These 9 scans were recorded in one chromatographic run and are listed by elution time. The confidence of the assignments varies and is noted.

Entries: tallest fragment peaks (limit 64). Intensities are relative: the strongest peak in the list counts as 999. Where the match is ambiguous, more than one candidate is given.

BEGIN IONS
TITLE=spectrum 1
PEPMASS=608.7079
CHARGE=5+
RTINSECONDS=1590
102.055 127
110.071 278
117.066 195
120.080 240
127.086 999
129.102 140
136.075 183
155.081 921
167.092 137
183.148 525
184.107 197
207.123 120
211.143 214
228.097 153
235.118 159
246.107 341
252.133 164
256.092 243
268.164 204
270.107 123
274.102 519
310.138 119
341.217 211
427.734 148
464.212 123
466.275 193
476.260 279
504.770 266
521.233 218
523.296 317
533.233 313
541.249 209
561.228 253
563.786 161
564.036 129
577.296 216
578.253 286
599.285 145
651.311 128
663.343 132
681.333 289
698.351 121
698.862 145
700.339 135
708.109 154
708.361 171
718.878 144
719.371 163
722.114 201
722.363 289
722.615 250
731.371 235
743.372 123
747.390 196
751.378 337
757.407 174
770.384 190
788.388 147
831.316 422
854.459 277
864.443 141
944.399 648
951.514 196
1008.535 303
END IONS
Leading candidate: GPPPD(cam)GPLPLGPC(cam)PHGPPPHGPPPHGPPPR [doubtful, 25%]; GPPPDGPLPLGPC(cam)PHGPPPH(cam)GPPPHGPPPR [doubtful, 15%]; (cam)-GPPPDGPLPLGPC(cam)PHGPPPHGPPPHGPPPR [doubtful, 10%]; GPPPDGPLPLGPC(cam)PH(cam)GPPPHGPPPHGPPPR [doubtful, 5%]
The fragments leave the site open.
Precursor neutral mass: 3038.503 Da
What each peak is (best match): 127.086: a2, 155.081: b2, 183.148: internal PL-CO, 751.378: y22^3, 523.296: y5, 1008.535: y10, 681.333: y20^3, 578.253: b6, 476.260: y9^2, 110.071: immonium H, 854.459: y8, 504.770: y10^2, 521.233: b5, 211.143: internal PL, 268.164: internal GPL, 747.390: y15^2, 951.514: y9, 466.275: y4, 770.384: b8-H2O, 757.407: y7, 252.133: b3, 235.118: internal PH, 427.734: y8^2, 788.388: b8, 718.878: y14^2, 864.443: y17^2, 464.212: internal PPPD(cam), 270.107: internal PD(cam), 207.123: internal PH-CO

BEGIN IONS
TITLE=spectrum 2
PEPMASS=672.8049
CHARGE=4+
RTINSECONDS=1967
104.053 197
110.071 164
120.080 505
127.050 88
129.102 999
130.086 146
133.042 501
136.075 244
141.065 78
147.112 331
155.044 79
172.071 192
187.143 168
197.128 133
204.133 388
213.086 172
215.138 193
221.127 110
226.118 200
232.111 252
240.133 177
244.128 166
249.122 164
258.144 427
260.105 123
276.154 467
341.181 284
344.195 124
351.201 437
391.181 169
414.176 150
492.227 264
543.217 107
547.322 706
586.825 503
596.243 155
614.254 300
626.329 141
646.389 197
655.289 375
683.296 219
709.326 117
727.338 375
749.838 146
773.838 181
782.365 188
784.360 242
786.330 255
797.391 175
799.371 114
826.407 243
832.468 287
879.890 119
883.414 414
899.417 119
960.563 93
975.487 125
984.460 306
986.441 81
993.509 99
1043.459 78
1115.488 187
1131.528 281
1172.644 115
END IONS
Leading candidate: unknown
Precursor neutral mass: 2687.190 Da

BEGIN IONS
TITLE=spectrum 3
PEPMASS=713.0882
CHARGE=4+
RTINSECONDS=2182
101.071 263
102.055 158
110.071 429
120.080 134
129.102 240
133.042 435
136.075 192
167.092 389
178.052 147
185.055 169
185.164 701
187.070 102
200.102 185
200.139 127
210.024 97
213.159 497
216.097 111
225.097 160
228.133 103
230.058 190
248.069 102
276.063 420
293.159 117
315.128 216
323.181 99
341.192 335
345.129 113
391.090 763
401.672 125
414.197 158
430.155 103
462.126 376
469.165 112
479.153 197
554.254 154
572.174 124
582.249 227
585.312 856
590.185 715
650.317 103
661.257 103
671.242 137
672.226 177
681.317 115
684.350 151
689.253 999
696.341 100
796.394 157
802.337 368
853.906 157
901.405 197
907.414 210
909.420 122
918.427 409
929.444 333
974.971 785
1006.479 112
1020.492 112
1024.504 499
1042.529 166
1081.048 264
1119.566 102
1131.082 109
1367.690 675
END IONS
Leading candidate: C(cam)DDAQVLVLEDSHPEVLSQEPFH(cam)K [leaning, 75%]
Precursor neutral mass: 2848.324 Da
What each peak is: 689.253: b6, 585.312: y4, 974.971: y16^2, 391.090: b3, 590.185: b5, 185.164: internal VL-CO, 1367.690: y11, 1024.504: y17^2, 213.159: internal VL, 133.042: a1, 110.071: immonium H, 276.063: b2, 918.427: y15^2, 462.126: b4, 802.337: b7, 341.192: y2, 929.444: y7, 1081.048: y18^2, 101.071: immonium Q, 129.102: y1-H2O, 315.128: internal DAQ, 901.405: b8, 200.102: internal AQ, 672.226: b6-NH3, 1042.529: y8, 225.097: internal SH, 102.055: immonium E, 414.197: internal DAQV, 796.394: y13^2, 853.906: y14^2, 684.350: y11^2, 671.242: b6-H2O, 120.080: immonium F, 200.139: internal QV-CO, 572.174: b5-H2O, 909.420: y15-H2O^2, 293.159: y4^2, 469.165: internal EDSH, 216.097: internal SQ, 650.317: y16^3, 430.155: internal DDAQ, 228.133: internal QV, 661.257: a6, 187.070: internal DA, 248.069: a2, 696.341: y5-H2O, 323.181: y2-H2O

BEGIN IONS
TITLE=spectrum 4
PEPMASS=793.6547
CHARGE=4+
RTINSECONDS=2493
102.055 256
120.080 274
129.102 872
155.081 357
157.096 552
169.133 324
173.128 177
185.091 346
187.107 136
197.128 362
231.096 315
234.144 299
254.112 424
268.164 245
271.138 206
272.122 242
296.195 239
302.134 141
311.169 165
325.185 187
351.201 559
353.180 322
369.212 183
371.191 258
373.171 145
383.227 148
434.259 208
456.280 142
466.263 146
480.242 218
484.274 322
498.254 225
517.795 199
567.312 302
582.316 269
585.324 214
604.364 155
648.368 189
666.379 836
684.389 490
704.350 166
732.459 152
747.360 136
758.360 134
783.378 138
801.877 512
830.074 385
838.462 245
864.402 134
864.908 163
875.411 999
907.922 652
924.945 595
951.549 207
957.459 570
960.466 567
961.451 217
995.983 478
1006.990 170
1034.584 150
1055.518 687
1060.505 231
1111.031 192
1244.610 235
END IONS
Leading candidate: SPSVLTVPGLTEAAVFSC(cam)EAH(cam)NDKGLTVSK [tentative, 55%]; SPSVLTVPGLTEAAVFSC(cam)EAHND(cam)KGLTVSK [doubtful, 5%]; SPSVLTVPGLTEAAVFSC(cam)E(cam)AHNDKGLTVSK [doubtful, 5%]
The fragments leave the site open.
Precursor neutral mass: 3170.590 Da
What each peak is (best match): 875.411: y15^2, 129.102: y1-H2O, 666.379: b7-H2O, 924.945: y16^2, 960.466: y17^2, 157.096: a2, 801.877: y14^2, 684.389: b7, 995.983: y18^2, 254.112: b3-H2O, 830.074: y23^3, 197.128: internal VP, 155.081: internal PG, 185.091: b2, 169.133: internal VP-CO, 353.180: b4-H2O, 484.274: b5, 231.096: internal TE, 567.312: b6-H2O, 234.144: y2, 120.080: immonium F, 371.191: b4, 102.055: immonium E, 268.164: internal PGL, 838.462: b9, 272.122: b3, 1244.610: y23^2, 1060.505: y19^2, 498.254: internal PGLTE, 585.324: b6, 434.259: y4, 951.549: b10, 1111.031: y20^2, 369.212: internal PGLT, 604.364: y6, 732.459: y7, 1034.584: b11-H2O, 466.263: b5-H2O, 373.171: internal TEAA, 456.280: a5, 302.134: internal TEA, 187.107: internal SV, 758.360: y13^2

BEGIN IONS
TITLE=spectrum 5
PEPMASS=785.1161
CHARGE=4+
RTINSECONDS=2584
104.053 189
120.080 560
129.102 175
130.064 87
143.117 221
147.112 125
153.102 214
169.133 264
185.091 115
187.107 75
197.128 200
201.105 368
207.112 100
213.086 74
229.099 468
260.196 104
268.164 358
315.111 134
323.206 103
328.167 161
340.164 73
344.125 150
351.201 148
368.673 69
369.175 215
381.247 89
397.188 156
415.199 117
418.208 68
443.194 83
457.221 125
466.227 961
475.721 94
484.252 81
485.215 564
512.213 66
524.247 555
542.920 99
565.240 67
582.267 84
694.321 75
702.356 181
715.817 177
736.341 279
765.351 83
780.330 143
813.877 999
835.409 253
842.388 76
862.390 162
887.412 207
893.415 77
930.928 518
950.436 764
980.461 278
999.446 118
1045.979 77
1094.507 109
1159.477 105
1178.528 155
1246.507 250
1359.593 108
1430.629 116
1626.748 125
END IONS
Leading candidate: (cam)-LPGC(cam)PPGVDPMVSFPVALSC(cam)HC(cam)GPC(cam)QIK [tentative, 60%]
Precursor neutral mass: 3136.435 Da
What each peak is: 813.877: y14^2, 466.227: internal PPGVD, 950.436: b9, 485.215: b4, 120.080: immonium F, 930.928: y16^2, 229.099: internal PM, 201.105: internal PM-CO, 268.164: b2, 736.341: b7, 980.461: y17^2, 169.133: internal PV-CO, 835.409: b8, 1246.507: y10, 143.117: a1, 369.175: internal PGVD, 887.412: y15^2, 197.128: internal PV, 104.053: immonium M, 702.356: y6, 715.817: y12^2, 129.102: y1-H2O, 862.390: y7, 328.167: internal PMV, 1178.528: b11, 344.125: internal DPM, 351.201: internal PPGV, 315.111: internal PGC(cam), 457.221: a4, 1626.748: y14, 147.112: y1, 999.446: y8, 415.199: internal PMVS, 1430.629: y12, 185.091: internal DP-CO, 1094.507: y19^2, 1359.593: y11, 1159.477: y9, 260.196: y2, 542.920: y14^3, 381.247: internal PVAL, 582.267: b5, 765.351: y13^2, 443.194: internal VDPM, 1045.979: y18^2, 187.107: internal VS, 213.086: internal DP

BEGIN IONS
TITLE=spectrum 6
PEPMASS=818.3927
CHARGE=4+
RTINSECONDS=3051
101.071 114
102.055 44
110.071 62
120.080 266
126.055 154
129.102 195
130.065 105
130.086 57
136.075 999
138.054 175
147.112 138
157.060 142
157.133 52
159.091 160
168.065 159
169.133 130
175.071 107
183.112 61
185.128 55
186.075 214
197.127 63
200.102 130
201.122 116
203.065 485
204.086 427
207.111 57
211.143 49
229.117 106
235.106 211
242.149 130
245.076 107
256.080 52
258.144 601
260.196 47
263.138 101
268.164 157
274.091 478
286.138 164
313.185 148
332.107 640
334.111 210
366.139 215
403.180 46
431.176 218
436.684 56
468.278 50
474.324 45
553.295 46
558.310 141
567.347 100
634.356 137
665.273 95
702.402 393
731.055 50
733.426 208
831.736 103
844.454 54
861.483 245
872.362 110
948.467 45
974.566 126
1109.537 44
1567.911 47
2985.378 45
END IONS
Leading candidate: SDEVYALGAFDGLHTVEGSYYLQVC(cam)TLLK and a sodium ion in place of a proton (+21.982 Da), position not fixed by the fragments [tentative, 40%]
Precursor neutral mass: 3269.542 Da
What each peak is: 136.075: immonium Y, 332.107: b3, 203.065: b2, 120.080: immonium F, 861.483: y7, 431.176: b4, 733.426: y6, 129.102: y1-H2O, 286.138: internal VEG, 313.185: internal ALGA, 147.112: y1, 634.356: y5, 242.149: internal ALG, 974.566: y8, 101.071: immonium Q, 175.071: a2, 831.736: y22^3, 665.273: b6, 110.071: immonium H, 130.086: y1-NH3, 844.454: y7-NH3, 260.196: y2, 403.180: a4, 474.324: y4, 1109.537: y19^2, 102.055: immonium E

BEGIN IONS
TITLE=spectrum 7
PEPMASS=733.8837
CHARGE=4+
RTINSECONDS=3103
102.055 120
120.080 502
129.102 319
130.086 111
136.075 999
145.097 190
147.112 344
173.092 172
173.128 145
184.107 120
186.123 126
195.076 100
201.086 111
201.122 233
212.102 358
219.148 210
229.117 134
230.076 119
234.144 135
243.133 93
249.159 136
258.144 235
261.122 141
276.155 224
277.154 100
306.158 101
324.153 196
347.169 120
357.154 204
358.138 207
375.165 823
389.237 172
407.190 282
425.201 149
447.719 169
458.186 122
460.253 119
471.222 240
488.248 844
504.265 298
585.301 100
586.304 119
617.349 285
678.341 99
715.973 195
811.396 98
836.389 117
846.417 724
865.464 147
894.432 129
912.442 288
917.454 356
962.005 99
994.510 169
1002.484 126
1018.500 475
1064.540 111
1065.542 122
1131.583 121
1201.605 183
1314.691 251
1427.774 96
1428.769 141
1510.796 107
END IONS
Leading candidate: NPYLPPETVTYLK(cam)DILTANDIDIEK [tentative, 45%]; NPYLPPETVTYLKD(cam)ILTANDIDIEK [doubtful, 25%]
The fragments leave the site open.
Precursor neutral mass: 2931.506 Da
What each peak is (best match): 136.075: immonium Y, 488.248: b4, 375.165: b3, 846.417: y7, 1018.500: y9, 212.102: b2, 917.454: y8, 147.112: y1, 129.102: y1-H2O, 504.265: y4, 912.442: b8, 617.349: y5, 471.222: b4-NH3, 258.144: y2-H2O, 201.122: internal TV, 276.155: y2, 358.138: b3-NH3, 357.154: b3-H2O, 324.153: internal PPE, 145.097: internal TA-CO, 389.237: y3, 173.092: internal TA, 425.201: internal PPET, 173.128: internal TV-CO, 261.122: internal PY, 249.159: internal YL-CO, 229.117: internal DI, 894.432: b8-H2O, 458.186: internal NDID, 1131.583: y10, 184.107: a2, 347.169: a3, 102.055: immonium E, 230.076: internal ND, 460.253: a4, 130.086: y1-NH3, 195.076: b2-NH3, 277.154: internal YL, 585.301: b5, 811.396: b7, 243.133: internal IE

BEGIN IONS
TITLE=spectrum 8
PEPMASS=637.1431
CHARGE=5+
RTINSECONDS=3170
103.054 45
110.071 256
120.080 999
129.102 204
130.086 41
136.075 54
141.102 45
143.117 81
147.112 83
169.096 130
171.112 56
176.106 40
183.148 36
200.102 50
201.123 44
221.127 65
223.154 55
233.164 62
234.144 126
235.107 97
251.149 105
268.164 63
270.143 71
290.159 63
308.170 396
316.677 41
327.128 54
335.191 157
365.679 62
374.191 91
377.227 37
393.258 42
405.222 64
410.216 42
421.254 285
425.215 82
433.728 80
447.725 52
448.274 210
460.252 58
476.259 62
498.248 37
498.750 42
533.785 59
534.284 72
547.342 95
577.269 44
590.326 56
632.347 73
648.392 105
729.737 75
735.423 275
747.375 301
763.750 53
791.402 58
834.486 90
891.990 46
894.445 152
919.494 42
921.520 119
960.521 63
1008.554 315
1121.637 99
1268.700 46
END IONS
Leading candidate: AVHLPNDFTPAVHASLDKFLSSVSTVLTSK [confident, 99%]
Precursor neutral mass: 3180.679 Da
Peptide ends: one end was not made by the enzyme
What each peak is: 120.080: immonium F, 308.170: b3, 1008.554: y10, 747.375: b7, 421.254: b4, 735.423: y7, 110.071: immonium H, 448.274: y4, 129.102: y1-H2O, 335.191: y3, 894.445: b8, 169.096: internal PA, 234.144: y2, 921.520: y9, 648.392: y6, 251.149: internal HL, 1121.637: y11, 547.342: y5, 374.191: b7^2, 834.486: y8, 147.112: y1, 143.117: a2, 729.737: y21^3, 632.347: b6, 270.143: internal TPA, 405.222: internal PAVH, 268.164: internal PAV, 290.159: b3-H2O, 960.521: y18^2, 365.679: b7-NH3^2, 476.259: internal PAVHA, 171.112: b2, 223.154: internal HL-CO, 327.128: internal PND, 447.725: b8^2, 891.990: y17^2, 1268.700: y12, 141.102: internal PA-CO, 201.123: internal SL, 498.750: b9^2 iso1, 393.258: a4, 130.086: y1-NH3, 316.677: b6^2, 498.248: b9^2

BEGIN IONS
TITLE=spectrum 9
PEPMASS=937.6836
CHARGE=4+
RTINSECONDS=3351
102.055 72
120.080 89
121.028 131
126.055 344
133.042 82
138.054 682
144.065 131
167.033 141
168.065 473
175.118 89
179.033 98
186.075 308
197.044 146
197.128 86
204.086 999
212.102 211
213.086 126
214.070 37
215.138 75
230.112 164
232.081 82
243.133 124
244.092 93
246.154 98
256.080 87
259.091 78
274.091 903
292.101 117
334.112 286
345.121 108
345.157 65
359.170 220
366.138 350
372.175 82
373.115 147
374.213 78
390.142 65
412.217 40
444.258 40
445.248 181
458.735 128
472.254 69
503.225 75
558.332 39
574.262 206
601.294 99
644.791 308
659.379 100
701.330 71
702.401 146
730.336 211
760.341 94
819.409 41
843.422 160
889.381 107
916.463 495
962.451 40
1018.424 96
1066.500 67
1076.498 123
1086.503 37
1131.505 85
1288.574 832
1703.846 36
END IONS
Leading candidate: TQC(cam)LAWEELEDQLPNFLEELPDC(cam)PC(cam)TLAQAR at M+1 [fairly confident, 85%]; TQC(cam)LAWEELEDQLPN(deam)FLEELPDC(cam)PC(cam)TLAQAR [doubtful, 15%]
Either deamidation, or the instrument picked a heavier isotope.
Protein match: Sushi domain containing 2 (SUSD2, F6QE14)
Protein positions: 322-352
Precursor neutral mass: 3746.705 Da (M+1 peak)
What each peak is (best match): 1288.574: y11, 916.463: y8, 644.791: y11^2, 359.170: internal PNF, 730.336: internal PNFLEE, 212.102: b2-H2O, 574.262: b5, 445.248: y4, 230.112: b2, 373.115: b3-NH3, 458.735: y8^2, 213.086: b2-NH3, 1076.498: y9, 889.381: b7, 659.379: y6, 601.294: internal PNFLE, 246.154: y2, 1018.424: b8, 760.341: b6, 120.080: immonium F, 175.118: y1, 1131.505: b9, 372.175: internal EEL, 133.042: immonium C(cam), 374.213: y3, 503.225: b4, 102.055: immonium E, 701.330: y12^2, 472.254: internal LPNF, 345.157: internal C(cam)LA, 390.142: b3, 819.409: y7, 558.332: y5

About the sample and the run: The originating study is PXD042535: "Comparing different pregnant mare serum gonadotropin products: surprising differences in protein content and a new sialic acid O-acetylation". Organism of origin: Equus caballus. 50 µg of each product digested by modified FASP (3K MWCO filter, DTT reduction, iodoacetamide alkylation) with trypsin or GluC for 16 h, C18 ZipTip desalting; LC-MS/MS on Q Exactive. Sample conditions: material: pregnant mare serum gonadotropin product; product: company A. Digestion of the proteins employed trypsin. Recorded on Q Exactive.